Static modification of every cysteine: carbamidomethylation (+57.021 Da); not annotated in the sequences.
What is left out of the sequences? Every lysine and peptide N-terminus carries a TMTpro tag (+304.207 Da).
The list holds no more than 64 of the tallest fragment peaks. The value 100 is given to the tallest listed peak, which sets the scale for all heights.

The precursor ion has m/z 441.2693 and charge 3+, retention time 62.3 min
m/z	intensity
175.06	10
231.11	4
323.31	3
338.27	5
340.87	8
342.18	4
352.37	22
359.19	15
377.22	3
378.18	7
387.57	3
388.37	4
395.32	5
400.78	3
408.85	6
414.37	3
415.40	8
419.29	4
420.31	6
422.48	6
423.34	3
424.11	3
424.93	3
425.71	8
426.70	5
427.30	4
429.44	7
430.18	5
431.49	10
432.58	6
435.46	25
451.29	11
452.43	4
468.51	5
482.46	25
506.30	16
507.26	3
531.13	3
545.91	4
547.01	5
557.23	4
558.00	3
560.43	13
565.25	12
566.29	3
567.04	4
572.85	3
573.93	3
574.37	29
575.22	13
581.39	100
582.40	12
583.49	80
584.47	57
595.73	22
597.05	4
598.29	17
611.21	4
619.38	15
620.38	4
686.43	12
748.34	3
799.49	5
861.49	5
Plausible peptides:
- RIEIFPSR (confidence 99%)
Mods: only the fixed ones; Bonds covered: 6 of 7; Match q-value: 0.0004; Protein: V-type proton ATPase subunit D (Atp6v1d, P57746); Cleavage: one end was not made by the enzyme; Residues whose order the peaks leave open: P6-S7
Annotated peaks:
175.06	10	y1
231.11	4	none
323.31	3	none
338.27	5	none
340.87	8	none
342.18	4	y3-NH3
352.37	22	b3^2
359.19	15	y3
377.22	3	none
378.18	7	none
387.57	3	none
388.37	4	none
395.32	5	none
400.78	3	none
408.85	6	b4^2
414.37	3	none
415.40	8	none
419.29	4	none
420.31	6	none
422.48	6	none
423.34	3	none
424.11	3	none
424.93	3	none
425.71	8	none
426.70	5	none
427.30	4	none
429.44	7	none
430.18	5	none
431.49	10	y7^2
432.58	6	none
435.46	25	p-H2O^3
451.29	11	none
452.43	4	none
468.51	5	none
482.46	25	b5^2
506.30	16	y4
507.26	3	y4 iso1
531.13	3	none
545.91	4	none
547.01	5	none
557.23	4	none
558.00	3	none
560.43	13	none
565.25	12	b7-H2O^2
566.29	3	none
567.04	4	none
572.85	3	none
573.93	3	none
574.37	29	b2 or b7^2
575.22	13	none
581.39	100	none
582.40	12	none
583.49	80	none
584.47	57	none
595.73	22	none
597.05	4	none
598.29	17	none
611.21	4	none
619.38	15	y5
620.38	4	y5 iso1
686.43	12	b3-NH3
748.34	3	y6
799.49	5	none
861.49	5	y7

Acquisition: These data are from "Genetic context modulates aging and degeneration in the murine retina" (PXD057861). Sample species: Mus musculus. Sample conditions: material: retina; mixed conditions: nine mouse strains at 4, 12 and 18 months, both sexes, plus pooled carrier channel. Proteins were cut into peptides with trypsin. Instrument and fragmentation method: Orbitrap Eclipse, CID. MS2 resolution: low (0.5 m/z tolerance).